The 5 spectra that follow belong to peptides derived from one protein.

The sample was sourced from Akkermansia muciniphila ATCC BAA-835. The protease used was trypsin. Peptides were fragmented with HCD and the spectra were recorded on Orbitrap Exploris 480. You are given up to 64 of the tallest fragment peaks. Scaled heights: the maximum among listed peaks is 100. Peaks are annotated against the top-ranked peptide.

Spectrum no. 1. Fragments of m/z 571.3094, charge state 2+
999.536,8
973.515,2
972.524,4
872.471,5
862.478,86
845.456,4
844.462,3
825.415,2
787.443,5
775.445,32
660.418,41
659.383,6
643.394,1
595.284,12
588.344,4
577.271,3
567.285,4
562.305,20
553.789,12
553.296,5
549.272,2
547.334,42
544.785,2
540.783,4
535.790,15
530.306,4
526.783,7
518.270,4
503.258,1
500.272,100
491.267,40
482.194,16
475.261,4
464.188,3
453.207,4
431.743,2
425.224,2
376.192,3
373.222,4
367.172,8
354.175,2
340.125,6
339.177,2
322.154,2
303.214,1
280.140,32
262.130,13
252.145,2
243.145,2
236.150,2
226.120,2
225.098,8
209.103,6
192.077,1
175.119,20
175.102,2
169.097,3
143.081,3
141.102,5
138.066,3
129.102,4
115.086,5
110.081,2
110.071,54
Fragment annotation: immonium H = 110.071 | a2 = 115.086 | b2 = 143.081 | y1 = 175.119 | AH internal = 209.103 | HS internal = 225.098 | a3 = 252.145 | b3-18 = 262.130 | b3 = 280.140 | y2 = 303.214 | a4 = 339.177 | HSD internal = 340.125 | b4 = 367.172 | PFK internal = 373.222 | y7(2+) = 431.743 | HSDI internal = 453.207 | b5-18 = 464.188 | b5 = 482.194 | y8-18(2+) = 491.267 | y8(2+) = 500.272 | y9-18(2+) = 526.783 | y4-17 = 530.306 | y9(2+) = 535.790 | y4 = 547.334 | precursor-18(2+) = 562.305 | a6 = 567.285 | b6-18 = 577.271 | b6 = 595.284 | y5-17 = 643.394 | y5 = 660.418 | y6 = 775.445 | y7-18 = 844.462 | y7-17 = 845.456 | y7 = 862.478 | y8 = 999.536
Top candidate: AAHSDIPFKR
P(correct): 99%

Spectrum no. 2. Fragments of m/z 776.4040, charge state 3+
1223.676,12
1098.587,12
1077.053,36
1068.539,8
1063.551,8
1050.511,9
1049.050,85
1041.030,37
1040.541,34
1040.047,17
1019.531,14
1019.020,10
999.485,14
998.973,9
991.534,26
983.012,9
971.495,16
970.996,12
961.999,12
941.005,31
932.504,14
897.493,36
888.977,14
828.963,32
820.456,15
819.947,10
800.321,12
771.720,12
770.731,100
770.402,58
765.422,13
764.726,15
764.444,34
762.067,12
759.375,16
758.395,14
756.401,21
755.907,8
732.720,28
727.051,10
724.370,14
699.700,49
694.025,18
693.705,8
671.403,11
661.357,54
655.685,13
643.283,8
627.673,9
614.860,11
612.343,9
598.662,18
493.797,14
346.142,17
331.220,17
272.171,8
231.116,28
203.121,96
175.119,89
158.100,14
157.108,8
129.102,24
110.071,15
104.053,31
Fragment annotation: immonium M = 104.053 | immonium H = 110.071 | y1-18 = 157.108 | y1 = 175.119 | a2 = 203.121 | b2 = 231.116 | y2 = 331.220 | b3 = 346.142 | y8(2+) = 493.797 | y10(2+) = 614.860 | y16(3+) = 661.357 | y11(2+) = 671.403 | y17(3+) = 699.700 | y18(3+) = 732.720 | y12(2+) = 764.444 | precursor-18(3+) = 770.402 | precursor-17(3+) = 770.731 | b7 = 800.321 | y13-17(2+) = 820.456 | y13(2+) = 828.963 | y14-17(2+) = 888.977 | y14(2+) = 897.493 | y15-17(2+) = 932.504 | y15(2+) = 941.005 | y16-17(2+) = 983.012 | y16(2+) = 991.534 | y17-18(2+) = 1040.047 | y17-17(2+) = 1040.541 | y17(2+) = 1049.050 | b18-17(2+) = 1068.539 | b18(2+) = 1077.053 | y18(2+) = 1098.587
Top candidate: MVDTSHEWIIERTGIVERR
P(correct): 99%

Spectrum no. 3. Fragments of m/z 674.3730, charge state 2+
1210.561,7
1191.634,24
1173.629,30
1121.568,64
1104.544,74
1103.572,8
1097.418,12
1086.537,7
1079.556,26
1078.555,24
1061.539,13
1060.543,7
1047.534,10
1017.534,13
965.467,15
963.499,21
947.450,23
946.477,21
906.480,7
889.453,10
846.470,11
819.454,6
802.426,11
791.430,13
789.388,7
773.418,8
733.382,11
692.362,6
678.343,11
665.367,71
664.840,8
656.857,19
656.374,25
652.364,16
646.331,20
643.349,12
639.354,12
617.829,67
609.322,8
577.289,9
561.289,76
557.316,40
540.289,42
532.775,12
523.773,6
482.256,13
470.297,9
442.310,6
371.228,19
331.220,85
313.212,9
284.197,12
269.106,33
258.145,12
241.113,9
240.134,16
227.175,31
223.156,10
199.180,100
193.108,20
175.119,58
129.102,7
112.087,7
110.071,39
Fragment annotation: immonium R-17 = 112.087 | y1 = 175.119 | a2 = 199.180 | b2 = 227.175 | b3 = 284.197 | y2-18 = 313.212 | y2 = 331.220 | y8(2+) = 482.256 | y9-18(2+) = 523.773 | y9(2+) = 532.775 | y4-17 = 540.289 | y4 = 557.316 | y10(2+) = 561.289 | y11-17(2+) = 609.322 | y11(2+) = 617.829 | y5-17 = 639.354 | precursor-18(2+) = 665.367 | b7 = 692.362 | b8-18 = 773.418 | b8 = 791.430 | y6-17 = 802.426 | y6 = 819.454 | y7-17 = 889.453 | y7 = 906.480 | y8-17 = 946.477 | y8 = 963.499 | b10 = 1017.534 | y9-17 = 1047.534 | y10-18 = 1103.572 | y10-17 = 1104.544 | y10 = 1121.568 | b11 = 1173.629
Top candidate: IIGTGSYVPERR
P(correct): 99%

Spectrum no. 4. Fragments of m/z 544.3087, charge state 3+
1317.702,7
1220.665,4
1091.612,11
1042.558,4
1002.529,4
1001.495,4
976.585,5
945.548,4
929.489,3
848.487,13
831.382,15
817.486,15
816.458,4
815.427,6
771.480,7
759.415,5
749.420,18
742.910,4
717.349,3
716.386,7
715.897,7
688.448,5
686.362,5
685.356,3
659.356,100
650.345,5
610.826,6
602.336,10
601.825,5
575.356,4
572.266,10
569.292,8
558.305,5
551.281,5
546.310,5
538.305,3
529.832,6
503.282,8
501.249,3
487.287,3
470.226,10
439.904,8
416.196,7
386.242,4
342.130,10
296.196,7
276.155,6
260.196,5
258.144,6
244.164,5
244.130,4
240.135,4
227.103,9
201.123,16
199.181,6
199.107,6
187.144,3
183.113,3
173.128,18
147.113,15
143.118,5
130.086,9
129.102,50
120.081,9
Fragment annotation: immonium F = 120.081 | y1-18 = 129.102 | y1-17 = 130.086 | y1 = 147.113 | a2 = 173.128 | b2-18 = 183.113 | PE-28 internal = 199.107 | b2 = 201.123 | PE internal = 227.103 | DK internal = 244.130 | y2-18 = 258.144 | y2 = 276.155 | b3-18 = 296.196 | PED internal = 342.130 | y11(3+) = 439.904 | PEDK internal = 470.226 | y4 = 503.282 | precursor-18(3+) = 538.305 | y9(2+) = 546.310 | PEDKV internal = 569.292 | y10-18(2+) = 601.825 | y10(2+) = 610.826 | y11-18(2+) = 650.345 | y11(2+) = 659.356 | y12(2+) = 715.897 | b13(2+) = 742.910 | y6 = 749.420 | y13(2+) = 759.415 | y7 = 848.487 | y8 = 976.585 | y9 = 1091.612 | y10 = 1220.665 | y11 = 1317.702
Top candidate: LSIPEDKVFVNIEK
P(correct): 99%

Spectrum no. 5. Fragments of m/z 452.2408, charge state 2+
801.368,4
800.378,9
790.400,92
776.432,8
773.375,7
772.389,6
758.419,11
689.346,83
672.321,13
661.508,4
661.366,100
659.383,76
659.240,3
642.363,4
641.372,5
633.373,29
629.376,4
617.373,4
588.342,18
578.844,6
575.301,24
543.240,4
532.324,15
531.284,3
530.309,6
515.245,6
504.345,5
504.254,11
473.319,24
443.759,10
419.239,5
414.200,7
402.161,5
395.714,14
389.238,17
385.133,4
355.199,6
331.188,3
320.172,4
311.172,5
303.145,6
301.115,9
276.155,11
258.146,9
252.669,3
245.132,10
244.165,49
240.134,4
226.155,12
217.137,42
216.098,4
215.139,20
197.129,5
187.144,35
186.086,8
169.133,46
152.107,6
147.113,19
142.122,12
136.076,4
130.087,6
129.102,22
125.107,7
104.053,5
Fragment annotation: y1-18 = 129.102 | y1-17 = 130.087 | y1 = 147.113 | a2 = 187.144 | b2-18 = 197.129 | b2 = 215.139 | y2-18 = 258.146 | y2 = 276.155 | NAD internal = 301.115 | b3-18 = 311.172 | y3 = 389.238 | TNAD internal = 402.161 | NADL internal = 414.200 | b5 = 515.245 | y5 = 575.301 | y6-17 = 672.321 | y6 = 689.346 | y7-18 = 772.389 | y7 = 790.400
Top candidate: LTNADLEK
P(correct): 90%
Further peaks fit a co-eluting peptide: YRVIEPK/2 at m/z 452.77, with y2 = 244.165 | b2 = 320.172 | b3 = 419.239 | b4 = 532.324 | b5 = 661.366 | b6 = 758.419

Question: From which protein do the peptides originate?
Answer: Beta-ketoacyl-[acyl-carrier-protein] synthase III (fabH, B2UPJ0).

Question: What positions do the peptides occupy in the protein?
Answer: AAHSDIPFKR (2-11), IIGTGSYVPERR (16-27), LTNADLEK (28-35), MVDTSHEWIIERTGIVERR (36-54), LSIPEDKVFVNIEK (280-293).

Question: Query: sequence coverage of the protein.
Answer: Coverage = 63/339 residues = 19%.